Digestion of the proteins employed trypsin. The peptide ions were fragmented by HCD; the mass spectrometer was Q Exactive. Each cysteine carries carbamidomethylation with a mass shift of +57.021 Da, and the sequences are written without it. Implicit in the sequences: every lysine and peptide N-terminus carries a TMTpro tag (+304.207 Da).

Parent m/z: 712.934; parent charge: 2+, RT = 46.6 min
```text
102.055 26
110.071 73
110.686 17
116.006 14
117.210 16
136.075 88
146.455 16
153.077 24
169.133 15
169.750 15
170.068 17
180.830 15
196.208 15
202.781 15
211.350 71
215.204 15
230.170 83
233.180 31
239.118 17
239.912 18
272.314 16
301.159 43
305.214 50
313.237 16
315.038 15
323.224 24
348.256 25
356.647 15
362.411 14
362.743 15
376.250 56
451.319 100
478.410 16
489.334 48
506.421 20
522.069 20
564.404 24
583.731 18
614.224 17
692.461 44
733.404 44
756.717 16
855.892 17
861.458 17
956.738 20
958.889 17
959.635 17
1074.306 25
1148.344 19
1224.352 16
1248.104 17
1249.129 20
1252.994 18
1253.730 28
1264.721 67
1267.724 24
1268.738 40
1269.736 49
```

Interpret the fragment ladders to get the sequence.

Precursor m/z 712.934 at 2+ works out to 1423.853 Da neutral mass.

Take water plus a proton (19.018) as the start and read the y series from the C-terminus:
y1 451.319: +432.301 = K(+304.21)
y2 564.404: +113.085 = L/I
y3 692.461: +128.057 = Q
Gap between the last y ion and the whole peptide (MH+): 732.40 = a stretch of undetermined residues

Take a proton (1.007) as the start and read the b series from the N-terminus:
b1 376.250: +375.243 = A with the terminal +304.21
b2 489.334: +113.084 = L/I
b4 733.404: +244.070 = a gap that fits D + E, or M(+15.99) + P (order open)
b5 861.458: +128.054 = Q
Step from the final b ion to the whole peptide (MH+ - H2O): 545.39 = a gap that fits K(+304.21) + L/I (order open)

Sequence with mass gaps: AL[244.070 Da]QLK. Mass does not tell L from I, so L stands for either.

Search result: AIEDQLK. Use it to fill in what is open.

The gap of 244.070 is ED, calculated 244.070.
Whole peptide: calculated 1423.853 Da, measured 1423.853.

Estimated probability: 0.95
Assigned peaks: 102.055 imm. E; 305.214 whole tag; 348.256 a1; 376.250 b1; 451.319 y1; 489.334 b2; 564.404 y2; 692.461 y3; 733.404 b4; 861.458 b5